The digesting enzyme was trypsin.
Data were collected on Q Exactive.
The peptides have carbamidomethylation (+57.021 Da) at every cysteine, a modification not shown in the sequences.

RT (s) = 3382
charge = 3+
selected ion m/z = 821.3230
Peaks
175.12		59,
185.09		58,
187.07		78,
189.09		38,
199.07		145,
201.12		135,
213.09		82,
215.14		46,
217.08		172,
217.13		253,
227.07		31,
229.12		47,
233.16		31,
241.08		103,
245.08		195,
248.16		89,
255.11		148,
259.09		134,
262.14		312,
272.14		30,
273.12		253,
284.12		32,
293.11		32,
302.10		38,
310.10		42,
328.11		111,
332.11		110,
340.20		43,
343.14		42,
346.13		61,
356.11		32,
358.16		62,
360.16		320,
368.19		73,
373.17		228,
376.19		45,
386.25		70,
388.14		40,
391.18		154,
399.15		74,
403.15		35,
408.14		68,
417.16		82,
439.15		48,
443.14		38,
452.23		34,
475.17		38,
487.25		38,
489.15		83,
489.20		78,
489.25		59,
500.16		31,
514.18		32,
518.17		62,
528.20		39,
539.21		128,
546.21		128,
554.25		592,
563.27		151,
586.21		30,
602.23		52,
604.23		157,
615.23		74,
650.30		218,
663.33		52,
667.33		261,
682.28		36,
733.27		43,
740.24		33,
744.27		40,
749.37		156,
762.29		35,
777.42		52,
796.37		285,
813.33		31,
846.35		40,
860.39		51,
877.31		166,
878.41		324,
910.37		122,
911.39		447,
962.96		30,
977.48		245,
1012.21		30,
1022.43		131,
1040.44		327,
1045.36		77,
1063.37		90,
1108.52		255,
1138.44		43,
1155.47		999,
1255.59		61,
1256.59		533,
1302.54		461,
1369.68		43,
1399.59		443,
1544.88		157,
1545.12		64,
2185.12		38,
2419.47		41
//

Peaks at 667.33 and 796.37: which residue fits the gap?
The difference is 129.04, which corresponds to glutamate (E), residue mass 129.04.

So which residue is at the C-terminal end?
Lysine [K].

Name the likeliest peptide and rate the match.
ASEEESEDADPFDEDELYEDK, firm

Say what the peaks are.
mz,ion
185.09,internal DP-28
187.07,internal DA
189.09,internal SE-28
199.07,internal SE-18
213.09,internal DP
217.08,internal SE
227.07,internal ED-18
241.08,internal EE-18
245.08,internal ED
259.09,internal EE
262.14,y2
284.12,internal ADP
293.11,internal YE
302.10,internal DAD
328.11,internal SEE-18
332.11,internal SED
346.13,internal SEE
358.16,internal DEL
360.16,internal DPF
373.17,y3-18
388.14,internal EEE
391.18,y3
399.15,b4-18
403.15,internal SEDA
408.14,internal YED
417.16,b4
475.17,internal SEEE
489.15,internal DEDE
489.20,internal PFDE
528.20,b5-18
546.21,b5
554.25,y4
604.23,internal PFDED
615.23,b6-18
650.30,y5-17
667.33,y5
733.27,internal PFDEDE
744.27,b7-18
762.29,b7
796.37,y6
877.31,b8
1022.43,y8-18
1040.44,y8
1045.36,b10-18
1063.37,b10
1138.44,y9-17
1155.47,y9
1302.54,y10
1399.59,y11

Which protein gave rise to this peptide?
Small ribosomal subunit protein uS2 (rpsB, A0A0B7GX46, Treponema phagedenis), residues 272 to 292.

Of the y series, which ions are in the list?
y2, y3, y4, y5, y6, y8, y9, y10 and y11.

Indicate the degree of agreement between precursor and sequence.
The theoretical m/z is 821.3224, which gives an error of +0.8 ppm.